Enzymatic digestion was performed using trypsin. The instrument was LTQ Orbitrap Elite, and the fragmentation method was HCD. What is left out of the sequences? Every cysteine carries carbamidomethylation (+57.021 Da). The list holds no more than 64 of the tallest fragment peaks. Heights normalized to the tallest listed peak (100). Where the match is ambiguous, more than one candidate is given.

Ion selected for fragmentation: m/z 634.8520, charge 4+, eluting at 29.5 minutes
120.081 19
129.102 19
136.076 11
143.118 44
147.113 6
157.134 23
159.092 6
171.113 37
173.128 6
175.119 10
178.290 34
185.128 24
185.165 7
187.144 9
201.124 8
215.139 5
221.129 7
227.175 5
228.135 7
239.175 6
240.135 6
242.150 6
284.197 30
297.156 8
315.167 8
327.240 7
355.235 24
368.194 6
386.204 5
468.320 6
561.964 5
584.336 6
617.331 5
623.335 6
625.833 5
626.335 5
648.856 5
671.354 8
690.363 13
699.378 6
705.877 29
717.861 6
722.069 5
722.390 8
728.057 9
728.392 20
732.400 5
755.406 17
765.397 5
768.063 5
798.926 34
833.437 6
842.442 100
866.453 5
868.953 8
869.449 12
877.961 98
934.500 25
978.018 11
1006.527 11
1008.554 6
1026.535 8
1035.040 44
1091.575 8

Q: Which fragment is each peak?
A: {"y1": 175.119, "y10(2+)": 584.336, "y11(2+)": 648.856, "y12(2+)": 705.877, "y13(2+)": 755.406, "y14(2+)": 798.926, "y15(2+)": 842.442, "y15(3+)": 561.964, "y16(2+)": 877.961, "y17(2+)": 934.500, "y17(3+)": 623.335, "y18(2+)": 978.018, "y19(2+)": 1006.527, "y19(3+)": 671.354, "y20(2+)": 1035.040, "y20(3+)": 690.363, "y21(2+)": 1091.575, "y21(3+)": 728.057, "b2": 171.113, "b3": 284.197, "b4": 355.235, "b5": 468.320, "y15-H2O(2+)": 833.437, "y16-H2O(2+)": 868.953, "y16-NH3(2+)": 869.449, "y20-NH3(2+)": 1026.535, "a2": 143.118, "a4": 327.240, "int. LA-CO": 157.134, "int. SL-CO": 173.128, "int. LA": 185.128, "int. SL": 201.124, "int. LGG": 228.135, "int. ALG": 242.150, "int. LGGS": 315.167, "y21(3+) iso1": 728.392}

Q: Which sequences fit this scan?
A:
  AVLALGGSLASSVNEASHLVTDRIR (prob. 0.99)

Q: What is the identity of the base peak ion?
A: The ion at m/z 842.442 is y15(2+), corresponding to the last 15 residues (SSVNEASHLVTDRIR), charge 2+.